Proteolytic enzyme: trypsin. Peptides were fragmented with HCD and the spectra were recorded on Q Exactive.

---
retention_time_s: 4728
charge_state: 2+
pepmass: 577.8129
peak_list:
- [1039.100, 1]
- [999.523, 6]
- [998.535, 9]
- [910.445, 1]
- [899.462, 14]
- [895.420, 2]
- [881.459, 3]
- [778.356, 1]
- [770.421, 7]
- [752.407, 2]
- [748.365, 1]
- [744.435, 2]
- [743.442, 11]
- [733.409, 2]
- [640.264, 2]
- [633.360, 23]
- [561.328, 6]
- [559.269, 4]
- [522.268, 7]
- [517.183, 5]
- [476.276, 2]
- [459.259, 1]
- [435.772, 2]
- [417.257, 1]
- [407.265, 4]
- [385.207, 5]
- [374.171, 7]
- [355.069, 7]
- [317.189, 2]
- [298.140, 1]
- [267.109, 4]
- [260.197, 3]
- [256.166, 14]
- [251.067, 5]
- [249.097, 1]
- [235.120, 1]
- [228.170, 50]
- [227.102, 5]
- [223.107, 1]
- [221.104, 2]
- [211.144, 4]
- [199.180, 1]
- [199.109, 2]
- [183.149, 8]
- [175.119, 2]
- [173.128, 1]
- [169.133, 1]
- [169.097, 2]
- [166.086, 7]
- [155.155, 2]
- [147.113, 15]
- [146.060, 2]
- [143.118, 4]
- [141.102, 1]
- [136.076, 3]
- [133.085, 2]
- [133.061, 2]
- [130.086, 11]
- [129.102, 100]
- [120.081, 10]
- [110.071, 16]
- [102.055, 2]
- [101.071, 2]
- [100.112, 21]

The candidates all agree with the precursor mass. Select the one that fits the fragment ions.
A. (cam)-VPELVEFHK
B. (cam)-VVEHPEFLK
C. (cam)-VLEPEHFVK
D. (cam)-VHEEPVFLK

(cam)-VVEHPEFLK, labeled B.

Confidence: 85%
Ion assignments:
| m/z | ion |
|---|---|
| 147.113 | y1 |
| 260.197 | y2 |
| 407.265 | y3 |
| 633.360 | y5 |
| 317.189 | y5 2+ |
| 770.421 | y6 |
| 899.462 | y7 |
| 998.535 | y8 |
| 256.166 | b2 |
| 385.207 | b3 |
| 522.268 | b4 |
| 748.365 | b6 |
| 895.420 | b7 |
| 130.086 | y1-NH3 |
| 752.407 | y6-H2O |
| 881.459 | y7-H2O |
| 129.102 | a1 |
| 228.170 | a2 |
| 199.109 | internal PE-CO |
| 227.102 | internal PE |
| 235.120 | internal HP |
| 249.097 | internal EH-H2O |
| 267.109 | internal EH |
| 374.171 | internal PEF |
| 102.055 | Imm-E |
| 110.071 | Imm-H |
| 120.081 | Imm-F |